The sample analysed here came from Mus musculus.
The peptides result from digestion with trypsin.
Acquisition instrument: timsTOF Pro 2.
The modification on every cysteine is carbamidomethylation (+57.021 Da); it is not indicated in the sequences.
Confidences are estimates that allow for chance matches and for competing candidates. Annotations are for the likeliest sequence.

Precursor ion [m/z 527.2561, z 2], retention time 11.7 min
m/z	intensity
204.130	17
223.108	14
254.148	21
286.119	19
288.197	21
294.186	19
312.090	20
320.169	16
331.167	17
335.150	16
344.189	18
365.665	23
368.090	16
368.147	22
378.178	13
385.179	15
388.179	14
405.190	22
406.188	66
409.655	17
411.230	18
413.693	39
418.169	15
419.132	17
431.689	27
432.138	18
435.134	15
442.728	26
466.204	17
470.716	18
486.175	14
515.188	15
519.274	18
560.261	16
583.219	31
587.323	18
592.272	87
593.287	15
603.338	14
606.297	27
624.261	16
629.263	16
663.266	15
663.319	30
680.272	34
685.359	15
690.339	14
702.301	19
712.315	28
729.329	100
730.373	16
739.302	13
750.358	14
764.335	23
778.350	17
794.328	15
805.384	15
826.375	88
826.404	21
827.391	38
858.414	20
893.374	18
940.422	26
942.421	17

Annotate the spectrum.
406.188 [y4], 592.272 [y5 +W], 729.329 [y6 +H], 826.375 [y7 +P], 413.693 [y7 2+], 940.422 [y8 +N], 470.716 [y8 2+], 388.179 [y4-H2O], 712.315 [y6-NH3], 223.108 [b4-NH3 2+], 680.272 [PHWSGD internal]

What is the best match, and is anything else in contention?
* LNPHWSGDK [very strong, 99%]

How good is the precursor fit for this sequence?
Calculated m/z: 527.2592; error: -6.0 ppm.

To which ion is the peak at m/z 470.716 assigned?
m/z 470.716 = y8 2+; the last 8 residues (NPHWSGDK), charge 2+.

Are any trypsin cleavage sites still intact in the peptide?
It has none.

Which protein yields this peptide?
Eosinophil peroxidase (Epx, P49290), residues 406 to 414.